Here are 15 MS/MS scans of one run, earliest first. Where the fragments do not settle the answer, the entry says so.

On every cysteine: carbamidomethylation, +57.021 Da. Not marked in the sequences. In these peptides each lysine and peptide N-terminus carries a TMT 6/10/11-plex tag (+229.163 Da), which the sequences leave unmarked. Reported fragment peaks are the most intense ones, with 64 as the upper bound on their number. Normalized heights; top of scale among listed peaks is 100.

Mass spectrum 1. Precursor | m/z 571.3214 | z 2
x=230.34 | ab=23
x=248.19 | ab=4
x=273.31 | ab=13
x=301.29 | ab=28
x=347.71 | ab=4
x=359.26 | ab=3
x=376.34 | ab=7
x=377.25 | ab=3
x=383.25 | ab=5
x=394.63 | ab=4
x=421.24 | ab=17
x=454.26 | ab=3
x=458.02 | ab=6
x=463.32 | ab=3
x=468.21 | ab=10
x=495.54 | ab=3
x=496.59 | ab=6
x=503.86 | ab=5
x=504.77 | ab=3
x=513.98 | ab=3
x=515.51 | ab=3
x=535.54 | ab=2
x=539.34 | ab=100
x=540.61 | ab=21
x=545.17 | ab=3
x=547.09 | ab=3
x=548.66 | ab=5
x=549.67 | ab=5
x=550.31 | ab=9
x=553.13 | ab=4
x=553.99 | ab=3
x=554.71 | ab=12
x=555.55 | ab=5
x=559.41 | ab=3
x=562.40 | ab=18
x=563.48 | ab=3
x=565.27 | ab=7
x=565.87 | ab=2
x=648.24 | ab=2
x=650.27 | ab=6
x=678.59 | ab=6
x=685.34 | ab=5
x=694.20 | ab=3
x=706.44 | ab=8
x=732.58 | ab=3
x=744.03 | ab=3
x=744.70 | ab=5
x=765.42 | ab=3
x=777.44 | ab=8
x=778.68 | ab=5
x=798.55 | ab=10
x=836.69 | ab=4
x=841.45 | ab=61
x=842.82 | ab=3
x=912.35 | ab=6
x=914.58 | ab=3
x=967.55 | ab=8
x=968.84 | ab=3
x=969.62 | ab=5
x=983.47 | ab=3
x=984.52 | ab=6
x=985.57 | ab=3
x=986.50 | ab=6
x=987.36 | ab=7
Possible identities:
  APPAQAAMR	95%
Theoretical neutral mass: 1140.6277 Da | Explained intensity: 28% | Residues the ladder does not order: P2-A6, A7-M8
Interpreted peaks: y8 841.45, y8(2+) 421.24, b1 +A 301.29, b6 765.42, b8 +AM 967.55, y3-H2O 359.26, a1 273.31, prec-H2O(2+) 562.40

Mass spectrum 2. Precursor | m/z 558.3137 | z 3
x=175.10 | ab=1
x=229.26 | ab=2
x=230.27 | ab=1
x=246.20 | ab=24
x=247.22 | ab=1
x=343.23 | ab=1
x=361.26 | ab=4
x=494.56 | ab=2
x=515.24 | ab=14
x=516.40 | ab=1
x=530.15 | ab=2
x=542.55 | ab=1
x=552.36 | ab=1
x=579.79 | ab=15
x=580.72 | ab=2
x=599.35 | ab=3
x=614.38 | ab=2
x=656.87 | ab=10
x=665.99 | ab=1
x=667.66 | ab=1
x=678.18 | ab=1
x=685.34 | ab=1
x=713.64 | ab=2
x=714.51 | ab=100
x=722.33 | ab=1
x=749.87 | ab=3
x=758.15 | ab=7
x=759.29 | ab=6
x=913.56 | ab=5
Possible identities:
  LGDVPKEDDAR	95%
Theoretical neutral mass: 1671.9197 Da | Explained intensity: 81% | Residues the ladder does not order: L1-D3, P5-E7
Interpreted peaks: y2 +AR 246.20, y3 +D 361.26, y8(2+) 579.79, b3 +LGD 515.24, b4 +V 614.38, b7(2+) +PKE 599.35, b9(2+) +DD 714.51, b10(2+) +A 749.87, b8(2+) or y10-H2O(2+) 656.87, b3 isotope 516.40

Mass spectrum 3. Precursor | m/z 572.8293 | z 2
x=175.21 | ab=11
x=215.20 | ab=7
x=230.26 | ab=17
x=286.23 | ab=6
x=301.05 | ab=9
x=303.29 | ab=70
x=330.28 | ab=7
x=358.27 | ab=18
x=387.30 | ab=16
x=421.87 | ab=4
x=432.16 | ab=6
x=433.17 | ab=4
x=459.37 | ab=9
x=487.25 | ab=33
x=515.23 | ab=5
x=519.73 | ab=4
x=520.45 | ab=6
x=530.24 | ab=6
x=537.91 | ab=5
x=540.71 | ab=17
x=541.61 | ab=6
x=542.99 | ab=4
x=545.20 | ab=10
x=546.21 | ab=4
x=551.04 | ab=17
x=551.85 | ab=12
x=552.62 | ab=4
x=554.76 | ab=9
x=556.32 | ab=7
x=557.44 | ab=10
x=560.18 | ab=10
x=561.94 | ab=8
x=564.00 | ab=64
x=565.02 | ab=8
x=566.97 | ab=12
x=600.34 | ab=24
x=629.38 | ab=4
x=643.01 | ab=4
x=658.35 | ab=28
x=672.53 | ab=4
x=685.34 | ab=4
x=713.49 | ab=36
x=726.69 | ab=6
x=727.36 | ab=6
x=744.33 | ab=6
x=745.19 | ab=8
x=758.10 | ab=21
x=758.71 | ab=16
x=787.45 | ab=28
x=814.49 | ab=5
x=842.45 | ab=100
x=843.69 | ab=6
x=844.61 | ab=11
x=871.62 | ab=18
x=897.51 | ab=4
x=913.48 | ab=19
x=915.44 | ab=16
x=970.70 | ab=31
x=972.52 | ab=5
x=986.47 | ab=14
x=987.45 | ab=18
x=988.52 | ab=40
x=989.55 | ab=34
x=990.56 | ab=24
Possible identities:
  QELLEAGR	95%
Theoretical neutral mass: 1143.6451 Da | Explained intensity: 52% | Residues the ladder does not order: none
Interpreted peaks: y1 +R 175.21, y3 +AG 303.29, y4 +E 432.16, y5 +L 545.20, y6 +L 658.35, y7 +E 787.45, b1 +Q 358.27, b2 +E 487.25, b3 +L 600.34, b4 +L 713.49, b5 +E 842.45, b6 +A 913.48, b7 +G 970.70, y2-NH3 215.20, y3-NH3 286.23, a1 330.28, a2 459.37, a5 814.49, prec-H2O(2+) 564.00, y5 isotope 546.21

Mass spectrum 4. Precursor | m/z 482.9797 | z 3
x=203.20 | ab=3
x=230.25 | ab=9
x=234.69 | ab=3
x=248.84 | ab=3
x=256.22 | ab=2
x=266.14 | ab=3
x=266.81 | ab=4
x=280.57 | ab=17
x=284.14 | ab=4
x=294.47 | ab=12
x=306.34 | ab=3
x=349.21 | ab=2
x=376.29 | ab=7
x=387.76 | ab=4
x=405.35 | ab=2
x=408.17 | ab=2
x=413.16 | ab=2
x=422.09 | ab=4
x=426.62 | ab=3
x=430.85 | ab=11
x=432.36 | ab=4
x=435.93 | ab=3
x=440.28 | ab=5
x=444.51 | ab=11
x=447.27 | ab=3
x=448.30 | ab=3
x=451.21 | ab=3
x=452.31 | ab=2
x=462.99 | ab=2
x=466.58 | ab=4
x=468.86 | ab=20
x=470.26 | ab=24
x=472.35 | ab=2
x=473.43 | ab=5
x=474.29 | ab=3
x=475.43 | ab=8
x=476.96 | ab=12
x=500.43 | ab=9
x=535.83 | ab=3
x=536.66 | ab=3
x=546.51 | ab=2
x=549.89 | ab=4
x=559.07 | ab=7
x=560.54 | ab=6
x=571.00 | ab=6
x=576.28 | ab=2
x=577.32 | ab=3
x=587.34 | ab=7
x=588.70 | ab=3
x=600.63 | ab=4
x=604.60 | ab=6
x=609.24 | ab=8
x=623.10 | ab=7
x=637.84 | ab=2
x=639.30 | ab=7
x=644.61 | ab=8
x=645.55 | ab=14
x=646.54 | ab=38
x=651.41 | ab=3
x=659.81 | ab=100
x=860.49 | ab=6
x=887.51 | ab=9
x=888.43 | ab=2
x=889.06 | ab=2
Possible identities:
  KSVNSPK	20%
  GEKNIAK	10%
Interpreted peaks under the best match: y1 +K 376.29, y2 +P 473.43, y3(2+) +S 280.57, y6 +SVN 860.49, y6(2+) 430.85, b1 +K 587.34, b1(2+) 294.47, b4 +SVN 887.51, b4(2+) 444.51, a2 646.54, prec-H2O(3+) 476.96, b4 isotope 888.43

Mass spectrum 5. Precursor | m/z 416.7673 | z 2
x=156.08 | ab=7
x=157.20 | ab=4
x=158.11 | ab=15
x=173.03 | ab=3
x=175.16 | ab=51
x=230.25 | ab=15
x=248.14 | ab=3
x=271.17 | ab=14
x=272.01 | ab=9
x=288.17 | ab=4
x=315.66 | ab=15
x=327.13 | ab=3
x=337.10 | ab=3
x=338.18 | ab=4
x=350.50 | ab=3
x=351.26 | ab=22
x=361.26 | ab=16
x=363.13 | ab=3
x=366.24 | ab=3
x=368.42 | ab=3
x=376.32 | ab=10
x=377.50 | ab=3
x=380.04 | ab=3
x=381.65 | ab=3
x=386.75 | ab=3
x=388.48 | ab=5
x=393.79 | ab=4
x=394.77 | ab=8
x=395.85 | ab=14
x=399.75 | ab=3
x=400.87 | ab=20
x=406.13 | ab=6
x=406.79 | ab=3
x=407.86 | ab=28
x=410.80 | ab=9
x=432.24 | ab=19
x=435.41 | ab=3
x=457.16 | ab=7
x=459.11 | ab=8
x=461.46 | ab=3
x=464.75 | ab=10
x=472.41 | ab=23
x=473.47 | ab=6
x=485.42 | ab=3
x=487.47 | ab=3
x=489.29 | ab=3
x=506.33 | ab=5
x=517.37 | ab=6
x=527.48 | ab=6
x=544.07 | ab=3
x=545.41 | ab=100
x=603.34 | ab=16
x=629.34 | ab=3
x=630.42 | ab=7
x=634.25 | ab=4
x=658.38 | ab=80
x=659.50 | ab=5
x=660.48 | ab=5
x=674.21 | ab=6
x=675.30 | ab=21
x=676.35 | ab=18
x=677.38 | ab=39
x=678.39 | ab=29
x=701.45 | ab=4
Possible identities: no confident match

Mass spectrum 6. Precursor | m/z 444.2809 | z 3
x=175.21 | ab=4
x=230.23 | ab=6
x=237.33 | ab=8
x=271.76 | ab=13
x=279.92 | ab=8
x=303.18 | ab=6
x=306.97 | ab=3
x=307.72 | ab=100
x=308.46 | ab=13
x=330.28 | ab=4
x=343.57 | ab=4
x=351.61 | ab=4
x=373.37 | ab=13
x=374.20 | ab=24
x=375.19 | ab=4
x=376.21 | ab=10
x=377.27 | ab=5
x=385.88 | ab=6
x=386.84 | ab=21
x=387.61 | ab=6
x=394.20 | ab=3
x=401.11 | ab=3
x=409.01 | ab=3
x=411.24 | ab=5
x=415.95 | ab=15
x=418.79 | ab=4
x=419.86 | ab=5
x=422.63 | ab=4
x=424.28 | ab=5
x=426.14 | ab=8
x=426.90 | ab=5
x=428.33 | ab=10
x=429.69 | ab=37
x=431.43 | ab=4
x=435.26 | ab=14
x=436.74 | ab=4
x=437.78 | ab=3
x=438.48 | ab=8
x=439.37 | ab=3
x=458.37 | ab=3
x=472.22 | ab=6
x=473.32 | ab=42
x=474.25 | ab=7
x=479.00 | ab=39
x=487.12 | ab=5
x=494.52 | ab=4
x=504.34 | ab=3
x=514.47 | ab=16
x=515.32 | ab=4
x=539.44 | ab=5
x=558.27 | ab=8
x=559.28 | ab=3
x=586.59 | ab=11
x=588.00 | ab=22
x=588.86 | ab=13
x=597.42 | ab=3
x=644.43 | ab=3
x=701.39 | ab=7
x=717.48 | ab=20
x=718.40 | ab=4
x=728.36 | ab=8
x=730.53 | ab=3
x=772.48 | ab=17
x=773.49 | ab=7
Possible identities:
  RLDMLPK	70%
Interpreted peaks: y1 +K 376.21, y2 +P 473.32, y2(2+) 237.33, y4 +ML 717.48, b3(2+) +RLD 307.72, b4(2+) +M 373.37, b5(2+) +L 429.69, y3 or a3 586.59, y2 isotope 474.25, y4 isotope 718.40

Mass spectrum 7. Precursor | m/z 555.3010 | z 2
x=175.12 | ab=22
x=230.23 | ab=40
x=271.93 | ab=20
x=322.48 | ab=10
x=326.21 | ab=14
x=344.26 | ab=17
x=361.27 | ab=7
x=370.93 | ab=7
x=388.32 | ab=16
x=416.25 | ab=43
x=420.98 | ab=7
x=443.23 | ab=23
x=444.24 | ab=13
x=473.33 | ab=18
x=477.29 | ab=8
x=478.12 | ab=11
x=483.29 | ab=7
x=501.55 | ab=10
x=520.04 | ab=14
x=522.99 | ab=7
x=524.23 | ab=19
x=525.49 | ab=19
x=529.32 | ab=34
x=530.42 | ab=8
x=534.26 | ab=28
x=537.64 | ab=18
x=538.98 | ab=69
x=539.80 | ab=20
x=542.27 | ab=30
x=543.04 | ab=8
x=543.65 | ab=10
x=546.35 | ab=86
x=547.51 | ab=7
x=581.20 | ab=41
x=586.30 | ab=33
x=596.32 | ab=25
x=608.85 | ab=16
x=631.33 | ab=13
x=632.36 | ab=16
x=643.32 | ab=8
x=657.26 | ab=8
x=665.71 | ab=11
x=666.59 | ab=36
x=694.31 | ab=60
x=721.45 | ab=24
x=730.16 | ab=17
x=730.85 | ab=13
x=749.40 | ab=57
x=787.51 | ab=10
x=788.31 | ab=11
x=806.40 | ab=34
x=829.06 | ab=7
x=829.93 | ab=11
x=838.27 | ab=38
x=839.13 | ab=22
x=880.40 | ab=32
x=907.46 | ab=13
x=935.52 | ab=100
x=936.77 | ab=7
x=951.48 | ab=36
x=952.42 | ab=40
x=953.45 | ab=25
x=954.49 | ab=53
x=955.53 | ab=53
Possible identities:
  WLGYGER	90%
Theoretical neutral mass: 1108.5868 Da | Explained intensity: 39% | Residues the ladder does not order: none
Interpreted peaks: y1 +R 175.12, y3 +GE 361.27, y4 +Y 524.23, y5 +G 581.20, y6 +L 694.31, b1 +W 416.25, b2 +L 529.32, b3 +G 586.30, b4 +Y 749.40, b5 +G 806.40, b6 +E 935.52, a1 388.32, a4 721.45, a6 907.46, prec-H2O(2+) 546.35, b2 isotope 530.42

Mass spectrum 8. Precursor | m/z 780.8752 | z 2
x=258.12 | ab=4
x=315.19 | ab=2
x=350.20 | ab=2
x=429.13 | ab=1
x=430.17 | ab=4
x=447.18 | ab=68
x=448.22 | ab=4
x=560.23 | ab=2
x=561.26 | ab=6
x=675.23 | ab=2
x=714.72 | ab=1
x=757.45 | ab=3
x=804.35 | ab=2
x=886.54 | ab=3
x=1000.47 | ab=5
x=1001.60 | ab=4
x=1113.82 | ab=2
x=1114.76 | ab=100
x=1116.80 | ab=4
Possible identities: none found

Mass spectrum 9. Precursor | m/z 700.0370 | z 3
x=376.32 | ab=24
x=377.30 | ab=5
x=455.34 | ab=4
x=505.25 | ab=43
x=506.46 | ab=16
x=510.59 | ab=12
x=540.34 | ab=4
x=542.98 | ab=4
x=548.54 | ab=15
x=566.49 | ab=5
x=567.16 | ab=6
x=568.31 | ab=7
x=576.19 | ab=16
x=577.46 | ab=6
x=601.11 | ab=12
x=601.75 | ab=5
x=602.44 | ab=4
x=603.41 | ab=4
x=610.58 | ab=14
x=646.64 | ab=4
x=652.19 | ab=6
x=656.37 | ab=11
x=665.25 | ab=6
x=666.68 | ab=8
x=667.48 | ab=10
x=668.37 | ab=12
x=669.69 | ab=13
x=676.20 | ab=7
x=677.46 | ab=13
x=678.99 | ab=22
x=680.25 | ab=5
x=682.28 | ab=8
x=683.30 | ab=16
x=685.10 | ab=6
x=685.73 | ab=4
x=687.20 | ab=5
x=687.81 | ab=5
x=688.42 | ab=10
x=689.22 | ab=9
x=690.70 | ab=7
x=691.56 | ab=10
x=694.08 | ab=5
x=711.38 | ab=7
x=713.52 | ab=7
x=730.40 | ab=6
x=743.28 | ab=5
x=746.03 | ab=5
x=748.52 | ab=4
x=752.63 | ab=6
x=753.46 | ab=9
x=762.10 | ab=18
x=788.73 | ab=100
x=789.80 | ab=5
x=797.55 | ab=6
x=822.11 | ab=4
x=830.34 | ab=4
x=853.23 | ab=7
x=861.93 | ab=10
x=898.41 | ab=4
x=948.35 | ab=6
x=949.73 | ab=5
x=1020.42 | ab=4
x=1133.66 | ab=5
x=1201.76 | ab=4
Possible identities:
  TLTCGGEALSMATAEK	98%
Theoretical neutral mass: 2097.0852 Da | Explained intensity: 43% | Residues the ladder does not order: T1-A8, L9-S10
Interpreted peaks: y1 +K 376.32, y2 +E 505.25, y4 +TA 677.46, y5 +A 748.52, y8(2+) +LSM 540.34, b8(2+) 510.59, b10(2+) +LS 610.58, b12(2+) +MA 711.38, b13(2+) +T 762.10, b15(2+) +AE 861.93, y5-H2O 730.40, b14-H2O(2+) 788.73, y3 or y9(2+) 576.19, y1 isotope 377.30

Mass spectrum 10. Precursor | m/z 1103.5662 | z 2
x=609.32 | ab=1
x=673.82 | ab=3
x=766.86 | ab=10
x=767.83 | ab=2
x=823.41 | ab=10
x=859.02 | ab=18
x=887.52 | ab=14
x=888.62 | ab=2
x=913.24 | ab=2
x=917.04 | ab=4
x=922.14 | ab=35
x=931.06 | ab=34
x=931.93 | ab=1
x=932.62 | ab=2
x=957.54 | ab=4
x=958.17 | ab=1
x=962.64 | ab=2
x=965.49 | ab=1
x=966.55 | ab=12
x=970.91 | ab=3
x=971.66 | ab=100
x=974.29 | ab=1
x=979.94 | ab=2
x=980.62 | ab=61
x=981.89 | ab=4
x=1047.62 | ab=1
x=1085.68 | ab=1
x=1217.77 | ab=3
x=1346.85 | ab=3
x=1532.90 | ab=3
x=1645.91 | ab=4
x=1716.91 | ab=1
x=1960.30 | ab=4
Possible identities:
  GKNECGIEGEIAGSVPM	98%
Theoretical neutral mass: 2205.1175 Da | Explained intensity: 87% | Residues the ladder does not order: G1-C5, G6-I7, G9-E10, G13-S14, P16-M17
Interpreted peaks: b5 1047.62, b7 +GI 1217.77, b8 +E 1346.85, b8(2+) 673.82, b10 +GE 1532.90, b10(2+) 766.86, b11 +I 1645.91, b11(2+) 823.41, b12 +A 1716.91, b12(2+) 859.02, b14(2+) +GS 931.06, b15 +V 1960.30, b15(2+) 980.62, b14-H2O(2+) 922.14, b15-H2O(2+) 971.66, b4 or b13(2+) 887.52

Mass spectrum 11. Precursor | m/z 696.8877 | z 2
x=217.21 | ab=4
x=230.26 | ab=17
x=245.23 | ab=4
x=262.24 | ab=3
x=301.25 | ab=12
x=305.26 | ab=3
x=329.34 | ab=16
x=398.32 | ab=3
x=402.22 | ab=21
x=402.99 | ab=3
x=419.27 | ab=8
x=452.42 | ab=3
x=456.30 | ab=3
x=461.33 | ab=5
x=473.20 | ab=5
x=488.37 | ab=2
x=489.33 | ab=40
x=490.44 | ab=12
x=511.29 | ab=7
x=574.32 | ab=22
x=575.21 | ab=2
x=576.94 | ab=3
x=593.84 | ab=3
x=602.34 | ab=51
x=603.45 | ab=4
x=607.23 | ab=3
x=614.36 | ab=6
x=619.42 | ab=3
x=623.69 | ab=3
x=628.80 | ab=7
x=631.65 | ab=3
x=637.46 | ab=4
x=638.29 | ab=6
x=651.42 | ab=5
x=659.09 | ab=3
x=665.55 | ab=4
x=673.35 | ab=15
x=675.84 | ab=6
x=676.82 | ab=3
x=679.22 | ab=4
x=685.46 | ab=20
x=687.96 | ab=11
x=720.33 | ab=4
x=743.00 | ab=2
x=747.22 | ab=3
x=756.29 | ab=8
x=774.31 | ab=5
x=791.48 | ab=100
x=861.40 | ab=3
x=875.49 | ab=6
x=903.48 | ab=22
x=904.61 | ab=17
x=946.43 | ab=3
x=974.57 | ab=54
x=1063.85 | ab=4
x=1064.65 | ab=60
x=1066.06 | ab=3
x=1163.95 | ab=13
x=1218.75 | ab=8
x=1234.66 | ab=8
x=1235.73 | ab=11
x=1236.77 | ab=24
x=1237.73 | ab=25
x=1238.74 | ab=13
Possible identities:
  VCIPGFAPFR	95%
Theoretical neutral mass: 1391.7587 Da | Explained intensity: 60% | Residues the ladder does not order: P4-G5, P8-F9
Interpreted peaks: y3 +PFR 419.27, y5 +FA 637.46, y7 +PG 791.48, y9 +CI 1064.65, b1 +V 329.34, b2 +C 489.33, b3 +I 602.34, b5 +PG 756.29, b6 +F 903.48, b7 +A 974.57, b9 +PF 1218.75, y2-NH3 305.26, y3-NH3 402.22, y5-H2O 619.42, a1 301.25, a2 461.33, a3 574.32, prec-H2O(2+) 687.96, b3 isotope 603.45

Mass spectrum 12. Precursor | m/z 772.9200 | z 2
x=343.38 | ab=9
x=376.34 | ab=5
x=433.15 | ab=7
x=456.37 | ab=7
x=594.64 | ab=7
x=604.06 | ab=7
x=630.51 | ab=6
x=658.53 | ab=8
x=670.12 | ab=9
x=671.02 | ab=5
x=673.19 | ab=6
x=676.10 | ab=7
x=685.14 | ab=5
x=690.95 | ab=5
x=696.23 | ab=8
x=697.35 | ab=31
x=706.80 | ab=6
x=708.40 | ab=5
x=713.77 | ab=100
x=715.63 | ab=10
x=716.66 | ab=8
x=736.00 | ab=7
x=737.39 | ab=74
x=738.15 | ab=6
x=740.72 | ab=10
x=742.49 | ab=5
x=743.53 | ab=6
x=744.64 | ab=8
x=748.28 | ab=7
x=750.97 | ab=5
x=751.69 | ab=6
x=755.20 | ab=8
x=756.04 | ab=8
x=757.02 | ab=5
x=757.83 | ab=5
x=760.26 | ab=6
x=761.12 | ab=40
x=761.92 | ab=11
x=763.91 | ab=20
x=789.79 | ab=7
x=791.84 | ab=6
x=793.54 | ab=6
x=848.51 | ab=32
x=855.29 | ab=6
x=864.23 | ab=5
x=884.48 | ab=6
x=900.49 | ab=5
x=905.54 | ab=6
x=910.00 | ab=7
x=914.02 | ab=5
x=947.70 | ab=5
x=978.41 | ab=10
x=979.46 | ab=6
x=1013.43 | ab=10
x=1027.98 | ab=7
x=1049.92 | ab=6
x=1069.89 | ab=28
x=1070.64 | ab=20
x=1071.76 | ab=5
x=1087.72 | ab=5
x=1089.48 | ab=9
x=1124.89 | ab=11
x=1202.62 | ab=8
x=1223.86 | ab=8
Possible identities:
  LLYNDFEVFR	50%
Interpreted peaks: y5 697.35, y8 +YND 1089.48, y9 +L 1202.62, b1 +L 343.38, b2 +L 456.37, b5 +YND 848.51, b8 +FEV 1223.86, b4-H2O 715.63, b6-NH3 978.41, prec-H2O(2+) 763.91, b6-NH3 isotope 979.46

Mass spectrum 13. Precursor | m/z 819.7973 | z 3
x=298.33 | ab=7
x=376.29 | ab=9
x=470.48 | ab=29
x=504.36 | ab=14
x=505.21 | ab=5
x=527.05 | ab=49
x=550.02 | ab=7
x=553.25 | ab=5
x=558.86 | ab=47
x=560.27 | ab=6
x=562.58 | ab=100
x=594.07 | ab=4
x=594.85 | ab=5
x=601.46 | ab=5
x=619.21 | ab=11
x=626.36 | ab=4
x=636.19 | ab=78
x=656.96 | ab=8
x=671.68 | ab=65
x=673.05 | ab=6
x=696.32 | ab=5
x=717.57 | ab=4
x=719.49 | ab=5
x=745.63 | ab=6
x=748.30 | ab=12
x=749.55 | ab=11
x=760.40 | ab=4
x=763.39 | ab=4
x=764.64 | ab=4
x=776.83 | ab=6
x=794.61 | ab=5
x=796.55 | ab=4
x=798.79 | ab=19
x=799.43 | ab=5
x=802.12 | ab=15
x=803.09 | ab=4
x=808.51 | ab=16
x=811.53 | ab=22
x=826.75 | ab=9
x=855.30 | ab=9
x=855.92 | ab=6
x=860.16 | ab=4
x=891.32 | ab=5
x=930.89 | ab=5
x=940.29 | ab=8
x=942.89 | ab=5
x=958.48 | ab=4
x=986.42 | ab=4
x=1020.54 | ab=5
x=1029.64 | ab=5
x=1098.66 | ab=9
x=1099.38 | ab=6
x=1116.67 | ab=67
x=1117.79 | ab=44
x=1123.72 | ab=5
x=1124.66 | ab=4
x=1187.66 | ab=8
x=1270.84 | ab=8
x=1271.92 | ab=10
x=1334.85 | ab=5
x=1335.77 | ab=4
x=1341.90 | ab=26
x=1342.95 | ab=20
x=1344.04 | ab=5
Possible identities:
  AGLGQVAILAFAPEAAEDQK	90%
Theoretical neutral mass: 2456.3681 Da | Explained intensity: 73% | Residues the ladder does not order: A1-A7, P13-A16
Interpreted peaks: y1 +K 376.29, y2 +Q 504.36, y3 +D 619.21, y4 +E 748.30, y8 1116.67, y8(2+) 558.86, y9 +A 1187.66, y10 +F 1334.85, b7 826.75, b8(2+) +I 470.48, b9(2+) +L 527.05, b10 +A 1123.72, b10(2+) 562.58, b11 +F 1270.84, b11(2+) 636.19, b12 +A 1341.90, b12(2+) 671.68, b16(2+) 855.30, y3-H2O 601.46, y8-H2O 1098.66, b7-H2O 808.51, y2 isotope 505.21, y8 isotope 1117.79, b10 isotope 1124.66, y10 isotope 1335.77, b12 isotope 1342.95

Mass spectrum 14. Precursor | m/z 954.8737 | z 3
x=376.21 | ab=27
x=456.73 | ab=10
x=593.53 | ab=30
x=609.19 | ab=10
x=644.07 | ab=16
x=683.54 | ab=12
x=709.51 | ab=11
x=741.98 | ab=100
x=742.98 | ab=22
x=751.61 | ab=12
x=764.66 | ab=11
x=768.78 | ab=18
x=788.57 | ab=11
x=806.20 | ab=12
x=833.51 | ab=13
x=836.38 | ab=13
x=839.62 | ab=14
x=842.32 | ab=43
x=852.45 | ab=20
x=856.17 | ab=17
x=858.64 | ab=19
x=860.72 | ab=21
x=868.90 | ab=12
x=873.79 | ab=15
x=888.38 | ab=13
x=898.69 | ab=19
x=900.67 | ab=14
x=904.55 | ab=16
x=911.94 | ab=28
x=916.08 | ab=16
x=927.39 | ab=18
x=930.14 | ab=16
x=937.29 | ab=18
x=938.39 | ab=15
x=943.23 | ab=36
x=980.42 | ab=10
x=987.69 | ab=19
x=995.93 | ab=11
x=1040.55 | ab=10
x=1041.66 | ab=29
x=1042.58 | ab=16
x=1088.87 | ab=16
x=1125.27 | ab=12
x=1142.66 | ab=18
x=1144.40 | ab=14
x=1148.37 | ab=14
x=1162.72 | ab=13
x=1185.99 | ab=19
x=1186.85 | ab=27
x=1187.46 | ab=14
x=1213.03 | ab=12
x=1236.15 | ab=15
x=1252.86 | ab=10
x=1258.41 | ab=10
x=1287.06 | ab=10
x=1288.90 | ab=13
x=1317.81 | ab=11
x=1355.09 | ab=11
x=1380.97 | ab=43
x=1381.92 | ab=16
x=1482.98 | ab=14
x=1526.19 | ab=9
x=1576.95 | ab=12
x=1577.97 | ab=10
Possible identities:
  LIVNWGEPIEPVTPTPDQLGTK	90%
Theoretical neutral mass: 2861.5944 Da | Explained intensity: 36% | Residues the ladder does not order: L1-E7, P8-E10, P11-V12, P16-K22
Interpreted peaks: y7 987.69, y9 +PT 1185.99, y9(2+) 593.53, y10 +T 1287.06, y10(2+) 644.07, y12 +PV 1482.98, y12(2+) 741.98, y15(2+) +PIE 911.94, b7 1041.66, b10 +PIE 1380.97, b12 +PV 1576.95, b13(2+) +T 839.62, b14(2+) +P 888.38, y8 or y18-H2O(2+) 1088.87, b7 isotope 1042.58, b10 isotope 1381.92, b12 isotope 1577.97

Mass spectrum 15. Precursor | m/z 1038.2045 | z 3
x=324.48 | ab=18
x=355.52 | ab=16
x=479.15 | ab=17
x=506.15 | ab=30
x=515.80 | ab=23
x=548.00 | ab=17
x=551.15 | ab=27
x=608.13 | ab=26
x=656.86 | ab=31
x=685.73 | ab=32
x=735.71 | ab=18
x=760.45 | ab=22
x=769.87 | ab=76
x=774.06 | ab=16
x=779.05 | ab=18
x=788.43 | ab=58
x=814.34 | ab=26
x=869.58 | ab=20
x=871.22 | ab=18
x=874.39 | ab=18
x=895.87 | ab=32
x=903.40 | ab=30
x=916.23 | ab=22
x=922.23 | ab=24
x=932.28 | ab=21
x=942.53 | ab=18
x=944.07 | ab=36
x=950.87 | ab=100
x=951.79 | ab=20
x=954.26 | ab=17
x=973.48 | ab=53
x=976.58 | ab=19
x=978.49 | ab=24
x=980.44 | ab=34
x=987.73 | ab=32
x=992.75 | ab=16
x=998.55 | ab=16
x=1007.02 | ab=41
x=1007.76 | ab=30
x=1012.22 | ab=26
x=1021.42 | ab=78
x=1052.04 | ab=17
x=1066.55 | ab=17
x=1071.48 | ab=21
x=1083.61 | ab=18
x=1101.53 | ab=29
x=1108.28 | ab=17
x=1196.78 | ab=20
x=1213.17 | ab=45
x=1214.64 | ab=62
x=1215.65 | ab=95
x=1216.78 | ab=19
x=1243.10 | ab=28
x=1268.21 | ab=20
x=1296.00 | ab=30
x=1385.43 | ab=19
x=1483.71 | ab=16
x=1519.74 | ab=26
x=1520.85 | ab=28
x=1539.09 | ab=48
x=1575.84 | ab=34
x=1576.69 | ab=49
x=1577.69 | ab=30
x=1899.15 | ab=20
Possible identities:
  AAGWASTVGALPLLGPQDVTELTEGCNR	90%
Theoretical neutral mass: 3111.5862 Da | Explained intensity: 22% | Residues the ladder does not order: A1-T7, P12-L14, G15-T20, E21-E24, G25-R28
Interpreted peaks: y4 506.15, y8 978.49, y14 1575.84, y14(2+) 788.43, b7 874.39, b8 +V 973.48, b9(2+) +G 515.80, b10 +A 1101.53, b11 +L 1214.64, b14(2+) +PLL 769.87, b10-H2O 1083.61

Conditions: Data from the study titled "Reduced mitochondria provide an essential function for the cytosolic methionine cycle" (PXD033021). Sample: Paratrimastix pyriformis. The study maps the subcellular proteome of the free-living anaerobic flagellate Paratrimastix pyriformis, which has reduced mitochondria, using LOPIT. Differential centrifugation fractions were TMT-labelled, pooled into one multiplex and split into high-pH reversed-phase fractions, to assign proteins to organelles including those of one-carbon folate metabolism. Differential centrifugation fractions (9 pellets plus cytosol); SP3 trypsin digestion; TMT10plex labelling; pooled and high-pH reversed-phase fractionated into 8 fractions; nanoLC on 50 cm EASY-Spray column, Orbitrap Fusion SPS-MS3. The peptides result from digestion with trypsin. Mass spectrometer: Orbitrap Fusion. Fragmentation method: CID. The fragment scans are low resolution (about ±0.5 m/z).